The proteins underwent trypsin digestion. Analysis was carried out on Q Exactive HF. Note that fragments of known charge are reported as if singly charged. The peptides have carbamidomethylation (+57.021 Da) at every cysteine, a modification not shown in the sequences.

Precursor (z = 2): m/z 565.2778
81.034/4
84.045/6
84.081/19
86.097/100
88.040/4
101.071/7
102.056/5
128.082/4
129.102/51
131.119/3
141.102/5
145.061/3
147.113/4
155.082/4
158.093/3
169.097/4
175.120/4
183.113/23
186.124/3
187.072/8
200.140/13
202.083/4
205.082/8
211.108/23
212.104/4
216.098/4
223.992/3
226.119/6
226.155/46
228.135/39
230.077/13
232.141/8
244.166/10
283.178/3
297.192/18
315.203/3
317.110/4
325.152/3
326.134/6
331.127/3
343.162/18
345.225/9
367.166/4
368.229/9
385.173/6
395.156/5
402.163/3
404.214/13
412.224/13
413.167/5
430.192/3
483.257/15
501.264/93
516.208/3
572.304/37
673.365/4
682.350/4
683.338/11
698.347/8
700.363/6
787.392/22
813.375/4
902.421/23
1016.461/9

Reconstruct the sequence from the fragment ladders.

The 2+ precursor at m/z 565.2778 corresponds to a neutral mass of 1128.541 Da.

y ions read from the C-terminal end; the starting point is water plus a proton (19.018):
y? 205.082: +186.064 = tentatively W, or A + D, or E + G, order unknown
y? 404.214: +199.132 = tentatively A + K, order unknown
y? 501.264: +97.050 = P
y? 572.304: +71.040 = A
y? 700.363: +128.059 = Q
y? 787.392: +87.029 = S
y? 902.421: +115.029 = D
y? 1016.461: +114.040 = N
The gap from the last y ion to the whole peptide (MH+) is 113.09, which corresponds to L/I

With a proton (1.007) as the starting point, the b ladder from the N-terminus reads:
b2 228.135: +227.128 = tentatively A + R, or L/I + N, or Q + V, order unknown
b3 343.162: +115.027 = D
b4 430.192: +87.030 = S

So far the sequence reads LNDSQAP[199.132 Da][186.064 Da], with masses in place of the unread parts. Leu and Ile weigh the same, so both are written L.

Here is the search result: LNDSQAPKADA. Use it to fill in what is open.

Gap 199.132 -> KA (199.132)
Gap 186.064 -> DA (186.064)
The peptide's calculated mass is 1128.541 Da.

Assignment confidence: confident, 99%
Identified fragments: 84.045 imm. Q-NH3, 84.081 imm. K-NH3, 86.097 imm. L/I, 88.040 imm. D, 101.071 imm. Q, 141.102 int. AP-CO, 169.097 int. AP, 187.072 y_2-H2O, 200.140 a_2, 202.083 int. ND-CO, 205.082 y_2, 211.108 b_2-NH3, 216.098 int. SQ, 226.155 int. PK, 228.135 b_2, 230.077 int. ND, 297.192 int. APK, 317.110 int. NDS, 325.152 b_3-H2O, 326.134 b_3-NH3, 331.127 int. DSQ, 343.162 b_3, 368.229 int. APKA, 402.163 int. DSQA, 404.214 y_4, 413.167 b_4-NH3, 430.192 b_4, 483.257 y_5-H2O, 501.264 y_5, 572.304 y_6, 682.350 y_7-H2O, 683.338 y_7-NH3, 700.363 y_7, 787.392 y_8, 902.421 y_9, 1016.461 y_10